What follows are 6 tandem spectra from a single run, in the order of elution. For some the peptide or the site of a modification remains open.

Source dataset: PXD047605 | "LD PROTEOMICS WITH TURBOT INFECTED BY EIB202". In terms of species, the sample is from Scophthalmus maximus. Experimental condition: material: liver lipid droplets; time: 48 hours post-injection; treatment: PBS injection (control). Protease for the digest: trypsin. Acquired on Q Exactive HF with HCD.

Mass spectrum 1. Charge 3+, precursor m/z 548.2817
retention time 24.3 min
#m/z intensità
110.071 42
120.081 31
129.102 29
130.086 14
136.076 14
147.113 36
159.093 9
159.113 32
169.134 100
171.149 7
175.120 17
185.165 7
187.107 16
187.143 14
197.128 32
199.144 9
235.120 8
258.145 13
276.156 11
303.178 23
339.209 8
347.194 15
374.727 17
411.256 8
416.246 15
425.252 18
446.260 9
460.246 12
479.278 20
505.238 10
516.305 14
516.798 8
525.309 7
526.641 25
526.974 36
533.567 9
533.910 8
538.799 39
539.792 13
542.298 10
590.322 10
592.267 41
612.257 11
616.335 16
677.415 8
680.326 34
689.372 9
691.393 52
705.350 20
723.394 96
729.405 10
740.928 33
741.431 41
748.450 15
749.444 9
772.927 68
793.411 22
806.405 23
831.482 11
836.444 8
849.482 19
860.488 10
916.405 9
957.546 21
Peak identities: 110.071 is immonium H | 592.267 is y5 | 120.081 is immonium F | 806.405 is y7 | 303.178 is y2 | 705.350 is y6 | 175.120 is y1 | 460.246 is b8-H2O++ | 505.238 is y4 | 689.372 is b6 | 836.444 is b7
Plausible peptides:
#1 HLHTSLFTISSDQR picked at isotope +1 (prob. 0.99)

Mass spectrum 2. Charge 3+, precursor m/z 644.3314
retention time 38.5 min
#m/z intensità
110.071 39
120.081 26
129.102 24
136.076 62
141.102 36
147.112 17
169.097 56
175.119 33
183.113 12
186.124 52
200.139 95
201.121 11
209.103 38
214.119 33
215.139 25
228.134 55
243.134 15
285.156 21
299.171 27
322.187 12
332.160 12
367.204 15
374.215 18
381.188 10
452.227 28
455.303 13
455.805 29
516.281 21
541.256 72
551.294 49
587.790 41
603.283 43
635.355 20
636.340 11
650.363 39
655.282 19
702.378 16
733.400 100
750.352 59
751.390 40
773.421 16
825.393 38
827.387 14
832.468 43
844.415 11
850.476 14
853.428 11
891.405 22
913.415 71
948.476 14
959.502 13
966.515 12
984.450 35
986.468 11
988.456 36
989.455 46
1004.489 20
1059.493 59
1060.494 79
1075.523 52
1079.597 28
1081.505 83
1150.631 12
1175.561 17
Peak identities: 733.400 is b7-H2O | 1081.505 is y9 | 541.256 is y9++ | 913.415 is y7 | 136.076 is immonium Y | 750.352 is y6 | 169.097 is b2-H2O | 551.294 is b5 | 603.283 is y5 | 832.468 is b8-H2O | 110.071 is immonium H | 650.363 is b6 | 984.450 is y8 | 175.119 is y1 | 452.227 is b4 | 120.081 is immonium F | 374.215 is y3 | 367.204 is b7-H2O++ | 850.476 is b8 | 332.160 is internal-PAY | 183.113 is internal-VT-H2O | 201.121 is internal-VT | 381.188 is b3
Plausible peptides:
#1 VSH(cam)AVVTVPAYFNDAQR (prob. 0.55)
#2 (cam)-VSHAVVTVPAYFNDAQR (prob. 0.15)
These differ only in where the modification sits.

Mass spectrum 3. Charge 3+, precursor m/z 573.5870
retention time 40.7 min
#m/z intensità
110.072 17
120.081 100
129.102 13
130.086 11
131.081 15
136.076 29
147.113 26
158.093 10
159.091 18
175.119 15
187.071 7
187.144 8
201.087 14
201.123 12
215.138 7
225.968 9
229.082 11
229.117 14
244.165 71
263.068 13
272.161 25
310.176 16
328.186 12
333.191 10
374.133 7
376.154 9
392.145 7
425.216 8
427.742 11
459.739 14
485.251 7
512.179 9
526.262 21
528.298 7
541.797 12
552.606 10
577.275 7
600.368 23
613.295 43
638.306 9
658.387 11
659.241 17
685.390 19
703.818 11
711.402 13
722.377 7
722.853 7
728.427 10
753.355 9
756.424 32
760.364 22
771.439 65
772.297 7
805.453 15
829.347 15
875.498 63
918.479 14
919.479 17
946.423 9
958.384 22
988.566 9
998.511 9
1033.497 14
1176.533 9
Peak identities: 120.081 is immonium F | 613.295 is y5 | 136.076 is immonium Y | 958.384 is b9 | 760.364 is y6 | 526.262 is y4 | 110.072 is immonium H | 659.241 is b6 | 829.347 is b8 | 175.119 is y1 | 158.093 is y1-NH3 | 946.423 is y8 | 512.179 is b5 | 425.216 is y3
Plausible peptides:
#1 DGSHDFIGEFSTSYR picked at isotope +1 (prob. 0.99)

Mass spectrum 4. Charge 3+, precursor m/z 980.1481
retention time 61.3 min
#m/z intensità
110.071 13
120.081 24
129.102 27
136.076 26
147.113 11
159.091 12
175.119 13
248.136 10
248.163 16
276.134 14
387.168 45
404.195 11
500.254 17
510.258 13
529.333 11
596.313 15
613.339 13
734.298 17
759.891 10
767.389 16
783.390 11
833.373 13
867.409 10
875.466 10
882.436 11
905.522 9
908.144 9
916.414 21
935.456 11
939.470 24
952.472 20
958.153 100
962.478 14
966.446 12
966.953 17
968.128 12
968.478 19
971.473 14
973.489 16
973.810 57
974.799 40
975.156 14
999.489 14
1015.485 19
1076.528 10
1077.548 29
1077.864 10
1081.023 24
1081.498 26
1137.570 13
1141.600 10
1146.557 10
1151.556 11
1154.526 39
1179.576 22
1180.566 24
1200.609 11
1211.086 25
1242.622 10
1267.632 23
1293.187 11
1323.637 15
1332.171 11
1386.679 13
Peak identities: 973.810 is prec-H2O+++ | 387.168 is b3-NH3 | 1154.526 is y20++ | 129.102 is y1-H2O | 136.076 is immonium Y | 1211.086 is y21++ | 1081.023 is y19++ | 120.081 is immonium F | 1267.632 is y22++ | 916.414 is y7 | 1015.485 is y8 | 966.953 is y17++ iso1 | 500.254 is b4-NH3 | 767.389 is b14-H2O++ | 248.163 is y2 | 276.134 is b2 | 613.339 is b5-NH3 | 510.258 is y4 | 966.446 is y17++ | 404.195 is b3 | 147.113 is y1 | 248.136 is a2
Plausible peptides:
#1 QFQLLFTQGSGESKEEIVNYEFDTK picked at isotope +1 (prob. 0.90)

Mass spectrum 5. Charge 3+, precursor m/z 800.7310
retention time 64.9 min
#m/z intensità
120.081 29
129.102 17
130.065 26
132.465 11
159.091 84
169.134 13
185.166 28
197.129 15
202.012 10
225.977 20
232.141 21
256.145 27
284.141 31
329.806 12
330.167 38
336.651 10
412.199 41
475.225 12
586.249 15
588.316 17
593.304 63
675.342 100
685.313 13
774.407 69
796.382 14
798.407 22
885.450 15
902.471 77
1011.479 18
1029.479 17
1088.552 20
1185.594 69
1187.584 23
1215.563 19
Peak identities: 675.342 is y6 | 159.091 is immonium W | 902.471 is y8 | 1185.594 is y10 | 774.407 is y7 | 593.304 is y10++ | 412.199 is internal-PWQ | 284.141 is internal-WP | 185.166 is a2 | 256.145 is internal-WP-CO | 798.407 is b8 | 232.141 is y2 | 1088.552 is y9 | 1215.563 is b12 | 1011.479 is b11-H2O | 588.316 is y5 | 1029.479 is b11 | 885.450 is y8-NH3 | 475.225 is y4
Plausible peptides:
#1 IVN(deam)GENAVSGSWPWQVSLQDGR (prob. 0.65)
#2 IVNGEN(deam)AVSGSWPWQVSLQDGR (prob. 0.20)
#3 IVNGENAVSGSWPWQVSLQDGR picked at isotope +1 (prob. 0.05)
A deamidated peptide is hard to tell from a heavier isotope of the unmodified one.

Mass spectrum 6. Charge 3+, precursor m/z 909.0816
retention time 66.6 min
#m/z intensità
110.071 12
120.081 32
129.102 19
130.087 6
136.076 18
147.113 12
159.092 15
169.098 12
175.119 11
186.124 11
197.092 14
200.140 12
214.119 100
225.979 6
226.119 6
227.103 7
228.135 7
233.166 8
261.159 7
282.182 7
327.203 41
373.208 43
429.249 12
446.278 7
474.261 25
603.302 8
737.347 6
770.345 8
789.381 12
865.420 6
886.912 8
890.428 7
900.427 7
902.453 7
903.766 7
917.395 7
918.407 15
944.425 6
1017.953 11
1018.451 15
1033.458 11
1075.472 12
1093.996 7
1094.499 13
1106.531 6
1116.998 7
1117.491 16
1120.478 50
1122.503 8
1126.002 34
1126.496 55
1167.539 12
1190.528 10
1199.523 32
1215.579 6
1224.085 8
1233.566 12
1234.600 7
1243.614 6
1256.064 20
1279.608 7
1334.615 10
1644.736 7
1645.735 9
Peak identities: 214.119 is b2 | 1126.496 is b18++ iso1 | 1120.478 is y9 | 373.208 is y3 | 327.203 is b3 | 1126.002 is b18++ | 1199.523 is y19++ | 120.081 is immonium F | 474.261 is y4 | 1256.064 is y20++ | 129.102 is y1-H2O | 136.076 is immonium Y | 1117.491 is b18-NH3++ | 159.092 is immonium W | 1018.451 is y16++ iso1 | 918.407 is y7 | 197.092 is b2-NH3 | 200.140 is internal-NL-CO | 1233.566 is y10 | 147.113 is y1 | 1167.539 is b19-H2O++ | 1075.472 is y17++ | 789.381 is y6 | 186.124 is a2 | 1017.953 is y16++ | 1033.458 is y8 | 1190.528 is y19-H2O++ | 1334.615 is y11 | 1645.735 is y13 iso1 | 886.912 is y14++ | 603.302 is y5 | 233.166 is internal-LF-CO | 227.103 is internal-PE | 228.135 is internal-NL | 1116.998 is b18-H2O++ | 900.427 is y7-H2O | 261.159 is internal-LF | 1644.736 is y13 | 944.425 is y15++ | 737.347 is b12-H2O++ | 1243.614 is b10 | 130.087 is y1-NH3
Plausible peptides:
#1 VNLFTDFDKYM(ox)TISDEWETPEK picked at isotope +1 (prob. 0.99)